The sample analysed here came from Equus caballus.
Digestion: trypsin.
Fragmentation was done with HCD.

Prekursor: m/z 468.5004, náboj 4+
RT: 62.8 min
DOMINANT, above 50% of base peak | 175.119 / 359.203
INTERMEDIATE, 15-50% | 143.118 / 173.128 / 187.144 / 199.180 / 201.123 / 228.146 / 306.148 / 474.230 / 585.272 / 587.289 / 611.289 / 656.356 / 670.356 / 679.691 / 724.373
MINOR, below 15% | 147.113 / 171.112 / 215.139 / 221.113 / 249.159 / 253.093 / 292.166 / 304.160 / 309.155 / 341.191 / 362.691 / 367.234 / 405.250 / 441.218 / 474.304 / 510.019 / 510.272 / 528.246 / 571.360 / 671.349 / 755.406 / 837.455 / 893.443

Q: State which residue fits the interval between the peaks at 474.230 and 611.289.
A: Delta = 137.059; match: histidine (H) (residue mass 137.059).

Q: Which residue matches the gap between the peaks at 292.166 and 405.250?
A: They sit 113.084 apart, and that matches leucine or isoleucine (L/I) (residue mass 113.084).

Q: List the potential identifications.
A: YKLPPNTGYILHDPSR
Match probability: 99%

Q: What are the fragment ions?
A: 175.119 = y1, 292.166 = b2, 306.148 = y5(2+), 309.155 = internal-PPN, 341.191 = y3-H2O, 359.203 = y3, 362.691 = y6(2+), 405.250 = b3, 474.230 = y4, 611.289 = y5, 724.373 = y6, 837.455 = y7

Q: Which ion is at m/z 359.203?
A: The peak at m/z 359.203 is y3: the last 3 residues (PSR), charge 1+.